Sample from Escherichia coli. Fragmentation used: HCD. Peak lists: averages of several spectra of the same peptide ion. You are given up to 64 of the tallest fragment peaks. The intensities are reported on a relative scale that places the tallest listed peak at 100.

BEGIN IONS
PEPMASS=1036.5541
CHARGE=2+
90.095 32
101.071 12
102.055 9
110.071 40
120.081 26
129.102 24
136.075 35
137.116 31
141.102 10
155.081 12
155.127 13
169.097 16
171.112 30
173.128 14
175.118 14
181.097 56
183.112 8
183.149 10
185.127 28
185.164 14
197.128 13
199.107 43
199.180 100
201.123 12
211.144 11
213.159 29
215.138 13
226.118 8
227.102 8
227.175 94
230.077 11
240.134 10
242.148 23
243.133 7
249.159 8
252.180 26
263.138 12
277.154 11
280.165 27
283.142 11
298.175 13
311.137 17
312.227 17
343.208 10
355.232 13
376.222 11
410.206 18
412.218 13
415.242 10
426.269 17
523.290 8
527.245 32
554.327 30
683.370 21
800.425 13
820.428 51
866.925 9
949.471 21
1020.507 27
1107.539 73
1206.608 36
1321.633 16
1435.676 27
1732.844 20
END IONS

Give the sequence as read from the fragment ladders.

Precursor record: m/z 1036.5541 | charge 2+ | neutral mass 2071.094 Da.

y ions: C-terminus first, starting mass water plus a proton (19.018):
y1 185.127: +166.109 = R(+10.01)
y2 242.148: +57.021 = G
y3 355.232: +113.084 = L/I
y4 426.269: +71.037 = A
y5 554.327: +128.058 = Q
y6 683.370: +129.043 = E
y7 820.428: +137.058 = H
y8 949.471: +129.043 = E
y9 1020.507: +71.036 = A
y10 1107.539: +87.032 = S
y11 1206.608: +99.069 = V
y12 1321.633: +115.025 = D
y13 1435.676: +114.043 = N
y ion 1732.844: +297.168 = an unresolved gap
Subtracting the last y ion from MH+: 339.26 = an unresolved gap

That gives [gap 339.26][gap 297.168]NDVSAEHEQALGR(+10); these steps do not settle the rest. Read L as L or I.

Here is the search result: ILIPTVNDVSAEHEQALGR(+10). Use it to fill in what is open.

The gap of 339.26 is ILI, calculated 339.252.
The gap of 297.168 is PTV, calculated 297.169.
Peptide mass: 2071.094 Da (calculated).

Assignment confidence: very strong, 99%
Peak annotations: 101.071 [imm Q]; 102.055 [imm E]; 110.071 [imm H]; 171.112 [internal LG]; 173.128 [internal TV-CO]; 181.097 [internal PT-H2O]; 183.112 [internal TV-H2O]; 183.149 [internal IP-CO]; 185.127 [y1]; 199.107 [internal PT]; 199.180 [a2]; 201.123 [internal TV]; 211.144 [internal IP]; 227.175 [b2]; 230.077 [internal ND]; 242.148 [y2]; 280.165 [internal PTV-H2O]; 298.175 [internal PTV]; 355.232 [y3]; 412.218 [internal PTVN]; 426.269 [y4]; 527.245 [internal PTVND]; 554.327 [y5]; 683.370 [y6]; 820.428 [y7]; 866.925 [y16(2+)]; 949.471 [y8]; 1020.507 [y9]; 1107.539 [y10]; 1206.608 [y11]; 1321.633 [y12]; 1435.676 [y13]; 1732.844 [y16]